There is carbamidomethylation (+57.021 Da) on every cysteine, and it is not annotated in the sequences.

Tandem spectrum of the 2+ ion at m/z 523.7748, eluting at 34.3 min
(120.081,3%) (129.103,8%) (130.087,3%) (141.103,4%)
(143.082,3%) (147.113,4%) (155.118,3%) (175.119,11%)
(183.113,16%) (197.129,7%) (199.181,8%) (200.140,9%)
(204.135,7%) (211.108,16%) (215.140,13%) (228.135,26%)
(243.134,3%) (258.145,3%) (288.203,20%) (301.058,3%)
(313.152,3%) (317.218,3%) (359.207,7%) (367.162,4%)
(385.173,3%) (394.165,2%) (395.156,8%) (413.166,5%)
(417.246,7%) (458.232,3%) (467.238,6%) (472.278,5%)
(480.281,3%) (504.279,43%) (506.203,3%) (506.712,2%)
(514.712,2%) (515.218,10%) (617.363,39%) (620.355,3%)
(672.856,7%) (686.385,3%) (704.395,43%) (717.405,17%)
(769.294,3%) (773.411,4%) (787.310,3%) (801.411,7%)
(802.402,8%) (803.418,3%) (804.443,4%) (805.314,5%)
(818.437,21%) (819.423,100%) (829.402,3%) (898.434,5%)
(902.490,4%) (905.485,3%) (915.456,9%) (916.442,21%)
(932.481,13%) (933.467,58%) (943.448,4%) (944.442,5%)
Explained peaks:
175.119: y(1)
288.203: y(2)
417.246: y(3)
504.279: y(4)
617.363: y(5)
704.395: y(6)
819.423: y(7)
933.467: y(8)
467.238: y(8)^2+
228.135: b(2)
686.385: y(6)-H2O
801.411: y(7)-H2O
802.402: y(7)-NH3
915.456: y(8)-H2O
916.442: y(8)-NH3
458.232: y(8)-H2O^2+
211.108: b(2)-NH3
413.166: b(4)-NH3
200.140: a(2)
215.140: internal EL-CO
243.134: internal EL
Possible sequences:
1. INN[Deamidated]SLSELR [99%]
Modified residues: deamidation on N3 | Matched intensity: 66% | Stretches of unproven order: none

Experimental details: Taxonomy: Homo sapiens. Protease: trypsin. Fragmentation mode: HCD.